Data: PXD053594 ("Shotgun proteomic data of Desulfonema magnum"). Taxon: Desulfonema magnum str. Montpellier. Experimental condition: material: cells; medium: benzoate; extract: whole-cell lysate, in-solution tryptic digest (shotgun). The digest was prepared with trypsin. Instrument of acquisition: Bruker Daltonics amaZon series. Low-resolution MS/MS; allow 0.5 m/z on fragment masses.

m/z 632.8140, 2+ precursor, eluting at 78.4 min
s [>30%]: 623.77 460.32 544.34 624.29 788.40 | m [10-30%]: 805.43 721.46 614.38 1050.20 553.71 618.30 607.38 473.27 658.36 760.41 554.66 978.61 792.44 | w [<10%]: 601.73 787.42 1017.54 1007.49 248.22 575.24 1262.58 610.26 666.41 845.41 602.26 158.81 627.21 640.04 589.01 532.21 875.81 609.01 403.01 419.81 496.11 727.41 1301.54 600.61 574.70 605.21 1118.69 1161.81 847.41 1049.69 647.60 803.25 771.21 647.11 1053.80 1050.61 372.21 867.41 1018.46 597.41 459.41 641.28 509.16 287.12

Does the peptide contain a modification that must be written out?
No modification to report.

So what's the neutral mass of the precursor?
1263.613 Da, which is the difference m/z − 1.00728 multiplied by 2.

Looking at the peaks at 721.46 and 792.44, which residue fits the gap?
That is a gap of 70.98, so it matches alanine (A) (residue mass 71.04).

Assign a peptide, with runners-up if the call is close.
GTQWANFPDTK
Match probability: 0.99

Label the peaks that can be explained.
y2 at 248.22, y4 at 460.32, y5 at 607.38, y6 at 721.46, y7 at 792.44, y8 at 978.61, y9(2+) at 553.71, b3 at 287.12, b4 at 473.27, b5 at 544.34, b6 at 658.36, b7 at 805.43, b9 at 1017.54, b10 at 1118.69, b7-H2O at 787.42, b7-NH3 at 788.40, p-H2O(2+) at 623.77, b9 isotope at 1018.46

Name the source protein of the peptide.
Phosphoserine aminotransferase (serC, A0A975BW58), residues 156 to 166.

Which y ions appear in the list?
y2, y4, y5, y6, y7, y8 and y9.

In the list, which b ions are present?
b3, b4, b5, b6, b7, b9 and b10.

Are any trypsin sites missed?
No, none.